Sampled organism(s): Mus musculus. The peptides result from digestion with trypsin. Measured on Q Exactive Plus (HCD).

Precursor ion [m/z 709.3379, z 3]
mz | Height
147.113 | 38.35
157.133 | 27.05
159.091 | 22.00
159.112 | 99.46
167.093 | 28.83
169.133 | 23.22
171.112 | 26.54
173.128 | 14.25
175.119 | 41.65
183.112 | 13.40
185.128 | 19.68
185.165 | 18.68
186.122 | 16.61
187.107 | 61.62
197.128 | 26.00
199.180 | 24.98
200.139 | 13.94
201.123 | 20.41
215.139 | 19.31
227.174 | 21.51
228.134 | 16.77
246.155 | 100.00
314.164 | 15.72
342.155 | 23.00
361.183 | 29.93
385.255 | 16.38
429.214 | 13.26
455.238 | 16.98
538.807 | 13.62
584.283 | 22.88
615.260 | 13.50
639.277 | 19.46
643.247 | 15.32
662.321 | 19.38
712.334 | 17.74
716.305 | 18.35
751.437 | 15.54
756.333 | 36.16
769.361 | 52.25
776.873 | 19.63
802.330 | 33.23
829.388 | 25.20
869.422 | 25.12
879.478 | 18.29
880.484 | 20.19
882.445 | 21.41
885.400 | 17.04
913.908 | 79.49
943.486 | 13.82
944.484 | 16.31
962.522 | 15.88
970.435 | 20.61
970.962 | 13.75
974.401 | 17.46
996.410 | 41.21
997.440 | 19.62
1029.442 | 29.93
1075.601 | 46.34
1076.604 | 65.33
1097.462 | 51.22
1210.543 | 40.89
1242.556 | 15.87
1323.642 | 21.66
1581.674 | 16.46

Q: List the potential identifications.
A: SVIGGC(cam)TQLLTH(cam)YYDDAR
Confidence: 90%

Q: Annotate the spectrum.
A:
159.112 a2+
175.119 y1+
187.107 b2+
228.134 int IGG
246.155 y2+
361.183 y3+
639.277 y5+
662.321 y10++
776.873 y12++
802.330 y6+
885.400 y14++
913.908 y15++
970.435 y16++
996.410 y7+
1097.462 y8+
1210.543 y9+
1323.642 y10+